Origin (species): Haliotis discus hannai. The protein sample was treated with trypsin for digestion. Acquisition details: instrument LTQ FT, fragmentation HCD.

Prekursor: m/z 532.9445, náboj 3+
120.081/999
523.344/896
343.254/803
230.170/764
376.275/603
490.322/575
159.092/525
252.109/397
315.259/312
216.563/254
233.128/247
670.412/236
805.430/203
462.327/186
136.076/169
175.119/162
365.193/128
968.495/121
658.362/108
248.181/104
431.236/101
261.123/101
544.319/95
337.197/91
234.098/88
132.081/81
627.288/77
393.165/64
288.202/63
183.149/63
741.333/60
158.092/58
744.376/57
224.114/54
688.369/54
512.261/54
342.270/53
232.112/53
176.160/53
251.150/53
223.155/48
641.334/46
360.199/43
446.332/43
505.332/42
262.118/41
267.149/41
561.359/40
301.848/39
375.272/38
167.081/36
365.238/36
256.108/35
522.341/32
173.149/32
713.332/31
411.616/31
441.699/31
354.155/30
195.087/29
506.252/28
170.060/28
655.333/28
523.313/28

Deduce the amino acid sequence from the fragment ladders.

The precursor at m/z 532.9445, charge 3+, has a neutral mass of 1595.812 Da.

From the C-terminus, the y series, with water plus one proton (19.018) as its origin:
y1 376.275: +357.257 = K(+229.16)
y2 523.344: +147.069 = F
y3 670.412: +147.068 = F
From the last y ion to the intact peptide (MH+): 926.41 = an open gap

b series, N-terminal residue first, counted from a proton (1.007):
b? 252.109: +251.102 = a mass that would fit H + N
b? 365.193: +113.084 = L/I
b? 512.261: +147.068 = F
b? 627.288: +115.027 = D
b? 741.333: +114.045 = N

Given the precursor mass, the b ion at 741.333 and the y ion at 670.412 break bonds that are 186.08 apart: W

Result: (251.102 Da)LFDNWFFK[+229.1629], incomplete where a mass is shown. I and L are not distinguished.

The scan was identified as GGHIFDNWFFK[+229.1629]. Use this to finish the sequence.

The gap of 251.102 is GGH, calculated 251.102.
The peptide's calculated mass is 1595.809 Da.

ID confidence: firm
Assignments:
376.28	y1
523.34	y2
670.41	y3
252.11	b3
365.19	b4
512.26	b5
627.29	b6
741.33	b7
505.33	y2-H2O
234.10	b3-H2O
224.11	a3
337.20	a4
713.33	a7
195.09	internal-GH
223.16	internal-HI-CO
251.15	internal-HI
120.08	immonium F
159.09	immonium W
230.17	whole tag